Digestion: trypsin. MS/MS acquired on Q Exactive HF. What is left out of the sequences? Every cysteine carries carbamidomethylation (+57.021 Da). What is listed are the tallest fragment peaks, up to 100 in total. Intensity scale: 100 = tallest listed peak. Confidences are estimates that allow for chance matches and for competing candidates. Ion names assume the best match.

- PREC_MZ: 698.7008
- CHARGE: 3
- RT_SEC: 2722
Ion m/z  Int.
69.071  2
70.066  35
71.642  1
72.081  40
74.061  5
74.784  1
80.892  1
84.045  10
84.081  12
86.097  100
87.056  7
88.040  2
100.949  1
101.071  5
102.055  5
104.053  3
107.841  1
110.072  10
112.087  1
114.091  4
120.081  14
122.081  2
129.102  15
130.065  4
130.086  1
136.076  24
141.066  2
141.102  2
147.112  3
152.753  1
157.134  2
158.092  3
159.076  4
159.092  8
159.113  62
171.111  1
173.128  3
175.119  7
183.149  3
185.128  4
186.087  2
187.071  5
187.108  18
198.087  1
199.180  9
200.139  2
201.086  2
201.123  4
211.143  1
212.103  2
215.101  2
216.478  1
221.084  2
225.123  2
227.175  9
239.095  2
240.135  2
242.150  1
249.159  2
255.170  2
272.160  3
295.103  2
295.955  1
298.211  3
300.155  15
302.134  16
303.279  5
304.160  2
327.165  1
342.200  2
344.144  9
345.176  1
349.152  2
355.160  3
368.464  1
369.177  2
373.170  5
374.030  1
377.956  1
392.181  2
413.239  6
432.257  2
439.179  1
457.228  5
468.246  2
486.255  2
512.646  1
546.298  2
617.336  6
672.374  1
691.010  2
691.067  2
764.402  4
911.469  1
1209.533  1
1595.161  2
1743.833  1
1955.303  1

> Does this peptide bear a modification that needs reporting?
The answer is no.

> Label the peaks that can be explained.
y(1) 175.119 | y(2) 304.160 | y(3) 432.257 | y(4) 546.298 | y(5) 617.336 | y(6) 764.402 | y(7) 911.469 | b(2) 187.108 | b(3) 302.134 | b(4) 373.170 | b(5) 486.255 | y(1)-NH3 158.092 | b(4)-H2O 355.160 | b(5)-H2O 468.246 | a(2) 159.113 | a(4) 345.176 | internal AL-CO 157.134 | internal DA-CO 159.076 | internal AL 185.128 | internal AN 186.087 | internal DA 187.071 | internal LL-CO 199.180 | internal VD 215.101 | internal LL 227.175 | internal IQ 242.150 | internal ALL 298.211 | internal DAL 300.155 | internal LID 342.200 | internal IDD 344.144 | internal DALL 413.239 | internal LIDD 457.228 | immonium V 72.081 | immonium E-H2O 84.045 | immonium K-NH3 84.081 | immonium L/I 86.097 | immonium N 87.056 | immonium D 88.040 | immonium Q 101.071 | immonium E 102.055 | immonium R-NH3 112.087 | immonium F 120.081

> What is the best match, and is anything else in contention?
1) SVDALLIDDIQFFANKER | 99%

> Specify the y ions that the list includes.
y1, y2, y3, y4, y5, y6 and y7.